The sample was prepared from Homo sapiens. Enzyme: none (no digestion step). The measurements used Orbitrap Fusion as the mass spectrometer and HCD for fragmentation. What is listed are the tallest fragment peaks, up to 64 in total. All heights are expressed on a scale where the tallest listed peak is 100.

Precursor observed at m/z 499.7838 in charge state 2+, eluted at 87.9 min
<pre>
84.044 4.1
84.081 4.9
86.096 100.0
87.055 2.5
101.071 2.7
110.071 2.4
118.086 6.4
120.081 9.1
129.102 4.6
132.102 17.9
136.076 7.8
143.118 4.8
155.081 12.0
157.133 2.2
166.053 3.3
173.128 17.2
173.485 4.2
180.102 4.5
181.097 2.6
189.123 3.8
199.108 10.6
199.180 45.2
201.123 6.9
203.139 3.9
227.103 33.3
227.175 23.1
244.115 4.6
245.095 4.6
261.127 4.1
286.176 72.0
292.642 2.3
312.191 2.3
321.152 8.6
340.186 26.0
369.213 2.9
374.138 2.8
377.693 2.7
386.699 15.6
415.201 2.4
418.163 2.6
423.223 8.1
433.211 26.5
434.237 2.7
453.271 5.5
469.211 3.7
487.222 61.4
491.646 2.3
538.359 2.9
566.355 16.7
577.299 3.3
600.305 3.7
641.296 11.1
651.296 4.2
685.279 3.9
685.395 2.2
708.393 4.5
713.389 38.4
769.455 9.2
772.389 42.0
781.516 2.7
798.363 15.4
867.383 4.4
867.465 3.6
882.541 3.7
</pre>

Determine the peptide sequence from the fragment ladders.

The uncharged mass of the precursor at m/z 499.7838 (2+) is 997.553 Da.

y ladder as read from the C-terminus, with water plus a proton (19.018) as the base:
y1 132.102: +113.084 = L/I
y2 189.123: +57.021 = G
y3 286.176: +97.053 = P
y4 433.211: +147.035 = M(+15.99)
y 772.389: +339.178 = residues left unassigned
From the final y ion to the full peptide (MH+): 226.17 = tentatively L/I + L/I

For the b series, read from the N-terminus and start from a proton (1.007):
b2 227.175: +226.168 = tentatively L/I + L/I
b4 453.271: +226.096 = perhaps E + P (order unknown)
b5 566.355: +113.084 = L/I
b6 713.389: +147.034 = M(+15.99)
b8 867.465: +154.076 = perhaps G + P (order unknown)
Whole peptide (MH+, less water) minus the last b ion: 113.08 = L/I

Sequence with mass gaps: <226.168><226.096>LM[Oxidation]PGL. L stands for leucine or isoleucine, which have the same mass.

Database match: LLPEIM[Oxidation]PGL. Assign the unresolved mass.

226.168 = LL (calculated 226.168)
226.096 = PE (calculated 226.095)
Calculated mass 997.552 Da; observed 997.553 Da.

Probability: 99%
Peak labels:
mz,ion
84.044,imm E-H2O
86.096,imm L/I
132.102,y(1)
155.081,int. PG
189.123,y(2)
199.108,int. PE-CO
199.180,a(2)
227.103,int. PE
227.175,b(2)
245.095,int. M[Oxidation]P
261.127,int. IM[Oxidation]
286.176,y(3)
340.186,int. LPE
369.213,y(4)-CH4SO
415.201,y(4)-H2O
433.211,y(4)
453.271,b(4)
487.222,int. PEIM[Oxidation]
538.359,a(5)
566.355,b(5)
641.296,int. PEIM[Oxidation]PG
685.395,a(6)
708.393,y(7)-CH4SO
713.389,b(6)
772.389,y(7)
867.465,b(8)